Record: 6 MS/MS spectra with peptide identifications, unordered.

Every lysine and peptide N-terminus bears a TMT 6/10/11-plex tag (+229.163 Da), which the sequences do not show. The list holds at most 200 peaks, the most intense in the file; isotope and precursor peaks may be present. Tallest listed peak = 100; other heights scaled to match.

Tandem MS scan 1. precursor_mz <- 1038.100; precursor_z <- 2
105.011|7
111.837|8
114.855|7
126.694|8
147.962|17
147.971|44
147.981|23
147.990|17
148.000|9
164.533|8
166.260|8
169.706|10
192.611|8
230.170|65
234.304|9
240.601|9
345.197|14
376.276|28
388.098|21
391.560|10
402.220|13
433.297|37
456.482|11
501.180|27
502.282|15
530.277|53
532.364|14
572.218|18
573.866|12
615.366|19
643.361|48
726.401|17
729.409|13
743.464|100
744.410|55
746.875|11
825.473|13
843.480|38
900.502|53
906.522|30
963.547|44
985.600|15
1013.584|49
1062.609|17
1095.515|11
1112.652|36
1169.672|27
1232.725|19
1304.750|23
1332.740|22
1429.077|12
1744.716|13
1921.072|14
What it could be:
1) DGQLTVGLVGYPNVGK | secure
Theoretical neutral mass: 2074.1828 Da
Bonds covered: 14 of 15
Measured neutral mass: 2074.185 Da
Matched peaks: 376.276 = y1; 433.297 = y2; 532.364 = y3; 743.464 = y5; 906.522 = y6; 963.547 = y7; 1062.609 = y8; 1232.725 = y10; 345.197 = b1; 402.220 = b2; 530.277 = b3; 643.361 = b4; 744.410 = b5; 843.480 = b6; 900.502 = b7; 1013.584 = b8; 1112.652 = b9; 1169.672 = b10; 1332.740 = b11; 726.401 = b5-H2O; 825.473 = b6-H2O; 502.282 = a3; 615.366 = a4; 1304.750 = a11; 230.170 = tag ion

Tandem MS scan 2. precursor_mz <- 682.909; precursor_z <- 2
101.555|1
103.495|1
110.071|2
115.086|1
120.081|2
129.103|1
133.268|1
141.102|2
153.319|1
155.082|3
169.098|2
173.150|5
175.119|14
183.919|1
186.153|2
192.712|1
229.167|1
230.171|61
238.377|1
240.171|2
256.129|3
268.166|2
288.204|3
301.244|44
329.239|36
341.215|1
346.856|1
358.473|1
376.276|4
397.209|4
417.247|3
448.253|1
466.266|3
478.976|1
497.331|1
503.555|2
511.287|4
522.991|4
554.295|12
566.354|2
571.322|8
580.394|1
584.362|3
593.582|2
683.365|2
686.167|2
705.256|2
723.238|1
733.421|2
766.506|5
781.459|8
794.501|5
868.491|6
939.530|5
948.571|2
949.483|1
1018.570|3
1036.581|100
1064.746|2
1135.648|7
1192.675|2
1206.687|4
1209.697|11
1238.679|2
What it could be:
1) VPASPLPGLER | secure
Theoretical neutral mass: 1363.8026 Da
Bonds covered: 7 of 10
Measured neutral mass: 1363.803 Da
Matched peaks: 175.119 = y1; 417.247 = y3; 571.322 = y5; 781.459 = y7; 868.491 = y8; 939.530 = y9; 1036.581 = y10; 329.239 = b1; 497.331 = b3; 584.362 = b4; 794.501 = b6; 948.571 = b8; 554.295 = y5-NH3; 1018.570 = y10-H2O; 566.354 = b4-H2O; 301.244 = a1; 766.506 = a6; 141.102 = internal-PA-CO; 155.082 = internal-PG; 169.098 = internal-PA; 256.129 = internal-PAS; 268.166 = internal-LPG; 397.209 = internal-PGLE; 466.266 = internal-PASPL; 230.171 = tag ion

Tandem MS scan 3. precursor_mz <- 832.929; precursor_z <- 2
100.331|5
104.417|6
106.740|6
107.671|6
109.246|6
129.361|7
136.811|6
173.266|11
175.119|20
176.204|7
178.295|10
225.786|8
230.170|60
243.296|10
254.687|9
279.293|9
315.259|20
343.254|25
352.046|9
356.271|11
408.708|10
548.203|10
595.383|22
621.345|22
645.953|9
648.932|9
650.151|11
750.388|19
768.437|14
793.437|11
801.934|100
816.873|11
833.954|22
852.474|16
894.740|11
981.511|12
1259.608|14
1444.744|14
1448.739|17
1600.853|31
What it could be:
1) LYDEM[Oxidation]PPSALQR | probable
Theoretical neutral mass: 1663.8442 Da
Bonds covered: 5 of 11
Measured neutral mass: 1663.843 Da
Matched peaks: 175.119 = y1; 768.437 = y7; 343.254 = b1; 621.345 = b3; 750.388 = b4; 315.259 = a1; 230.170 = tag ion

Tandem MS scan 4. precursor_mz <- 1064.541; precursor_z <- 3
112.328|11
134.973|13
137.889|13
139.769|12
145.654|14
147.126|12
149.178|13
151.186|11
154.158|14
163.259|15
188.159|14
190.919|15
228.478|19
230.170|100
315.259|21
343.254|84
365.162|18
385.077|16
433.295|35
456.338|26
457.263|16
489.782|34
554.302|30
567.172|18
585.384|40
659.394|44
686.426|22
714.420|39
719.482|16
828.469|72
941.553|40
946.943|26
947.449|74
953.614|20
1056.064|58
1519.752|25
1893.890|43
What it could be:
1) IIEENITSAVPSNEQDDEYRPEGK | probable
Theoretical neutral mass: 3190.6036 Da
Bonds covered: 11 of 23
Measured neutral mass: 3190.601 Da
Matched peaks: 433.295 = y2; 659.394 = y4; 489.782 = y6 2+; 554.302 = y7 2+; 946.943 = y14 2+; 343.254 = b1; 456.338 = b2; 585.384 = b3; 714.420 = b4; 828.469 = b5; 941.553 = b6; 315.259 = a1; 686.426 = a4; 230.170 = tag ion

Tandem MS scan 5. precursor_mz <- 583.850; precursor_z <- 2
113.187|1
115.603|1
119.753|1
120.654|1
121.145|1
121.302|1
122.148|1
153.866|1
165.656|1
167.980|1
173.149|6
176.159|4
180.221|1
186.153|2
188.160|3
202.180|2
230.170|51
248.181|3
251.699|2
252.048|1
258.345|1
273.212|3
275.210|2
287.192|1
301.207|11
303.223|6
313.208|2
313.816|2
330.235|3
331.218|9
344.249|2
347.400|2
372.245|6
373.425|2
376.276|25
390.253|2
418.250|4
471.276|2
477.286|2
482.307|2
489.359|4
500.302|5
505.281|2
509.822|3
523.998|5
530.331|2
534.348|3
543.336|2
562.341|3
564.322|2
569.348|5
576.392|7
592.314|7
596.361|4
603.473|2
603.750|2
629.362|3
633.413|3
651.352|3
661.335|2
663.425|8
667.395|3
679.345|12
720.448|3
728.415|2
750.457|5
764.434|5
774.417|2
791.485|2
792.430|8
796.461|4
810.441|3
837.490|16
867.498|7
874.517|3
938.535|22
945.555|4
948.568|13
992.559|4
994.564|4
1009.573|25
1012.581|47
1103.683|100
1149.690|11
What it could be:
1) AAQAGYK | probable
Theoretical neutral mass: 1165.6861 Da
Bonds covered: 5 of 6
Measured neutral mass: 1165.685 Da
Matched peaks: 376.276 = y1; 596.361 = y3; 667.395 = y4; 301.207 = b1; 372.245 = b2; 500.302 = b3; 273.212 = a1; 344.249 = a2; 230.170 = tag ion

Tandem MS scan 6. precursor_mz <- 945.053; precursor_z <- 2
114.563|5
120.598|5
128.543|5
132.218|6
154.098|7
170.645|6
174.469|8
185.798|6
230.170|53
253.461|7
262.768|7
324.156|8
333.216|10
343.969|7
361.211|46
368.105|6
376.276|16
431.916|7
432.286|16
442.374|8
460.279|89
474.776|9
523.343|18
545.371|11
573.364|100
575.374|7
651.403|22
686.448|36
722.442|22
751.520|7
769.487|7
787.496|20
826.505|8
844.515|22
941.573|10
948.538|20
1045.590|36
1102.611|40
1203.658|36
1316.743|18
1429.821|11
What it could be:
1) MVIITGPPEAQFK | secure
Theoretical neutral mass: 1888.0898 Da
Bonds covered: 11 of 12
Measured neutral mass: 1888.091 Da
Matched peaks: 376.276 = y1; 523.343 = y2; 651.403 = y3; 722.442 = y4; 948.538 = y6; 474.776 = y6 2+; 1045.590 = y7; 1102.611 = y8; 1203.658 = y9; 1316.743 = y10; 1429.821 = y11; 361.211 = b1; 460.279 = b2; 573.364 = b3; 686.448 = b4; 787.496 = b5; 844.515 = b6; 941.573 = b7; 769.487 = b5-H2O; 826.505 = b6-H2O; 333.216 = a1; 432.286 = a2; 545.371 = a3; 324.156 = internal-PPE; 230.170 = tag ion

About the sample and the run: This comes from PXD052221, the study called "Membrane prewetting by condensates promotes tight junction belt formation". The sample was obtained from Canis lupus familiaris. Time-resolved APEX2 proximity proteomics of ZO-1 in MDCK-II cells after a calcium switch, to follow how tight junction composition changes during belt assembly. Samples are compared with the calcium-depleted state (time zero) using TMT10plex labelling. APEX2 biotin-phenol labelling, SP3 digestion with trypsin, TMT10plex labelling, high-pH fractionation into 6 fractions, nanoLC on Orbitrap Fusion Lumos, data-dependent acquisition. The peptides result from digestion with trypsin. Source instrument: Orbitrap Fusion Lumos.